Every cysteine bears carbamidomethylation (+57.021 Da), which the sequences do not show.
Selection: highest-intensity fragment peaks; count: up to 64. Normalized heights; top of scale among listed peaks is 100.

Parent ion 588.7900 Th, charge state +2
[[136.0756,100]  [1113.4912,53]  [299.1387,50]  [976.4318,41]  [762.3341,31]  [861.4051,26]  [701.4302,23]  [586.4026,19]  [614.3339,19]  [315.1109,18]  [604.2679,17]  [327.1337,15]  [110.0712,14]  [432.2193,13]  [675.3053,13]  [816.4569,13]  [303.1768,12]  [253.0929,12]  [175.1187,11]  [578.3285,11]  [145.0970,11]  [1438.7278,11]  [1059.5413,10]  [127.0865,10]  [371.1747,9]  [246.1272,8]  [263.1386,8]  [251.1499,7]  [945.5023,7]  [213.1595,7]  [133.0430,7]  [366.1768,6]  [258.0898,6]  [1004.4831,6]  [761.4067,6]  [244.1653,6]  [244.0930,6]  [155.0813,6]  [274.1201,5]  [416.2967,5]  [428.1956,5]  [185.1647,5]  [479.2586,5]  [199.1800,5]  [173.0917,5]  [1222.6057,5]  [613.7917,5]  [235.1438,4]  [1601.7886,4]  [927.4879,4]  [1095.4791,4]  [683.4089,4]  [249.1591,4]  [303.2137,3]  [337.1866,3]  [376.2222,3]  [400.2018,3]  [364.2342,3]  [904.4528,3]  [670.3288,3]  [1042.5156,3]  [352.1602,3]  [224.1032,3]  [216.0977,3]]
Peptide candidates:
1. TANEFPCLPK	90%
Modified residues: only the fixed ones; Calculated mass: 1175.5645 Da; Precursor error: +0.8 ppm; Cleavages seen: 4 of 9; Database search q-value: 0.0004; Observed mass: 1175.565 Da; Residues the ladder does not order: T1-A2, N3-E4, P6-L8, P9-K10
Peak labels:
mz,ion
614.3339,y5
145.0970,a2
133.0430,imm C(cam)
1004.4831,y8
761.4067,y6
244.1653,y2
155.0813,b2-18
173.0917,b2
Probable co-eluting peptide: YYVLLHDVSAGDEQR (3+, m/z 588.96): y1 175.1187, y2 303.1768, b2 327.1337, y3 432.2193, y5 604.2679, y6 675.3053, y7 762.3341, y8 861.4051, b7 904.4528, y9 976.4318, y10 1113.4912, y13 1438.7278, y14 1601.7886

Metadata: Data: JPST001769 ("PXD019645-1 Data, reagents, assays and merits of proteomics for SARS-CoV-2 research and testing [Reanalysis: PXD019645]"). Protease: trypsin. Data were collected on Orbitrap Fusion Lumos.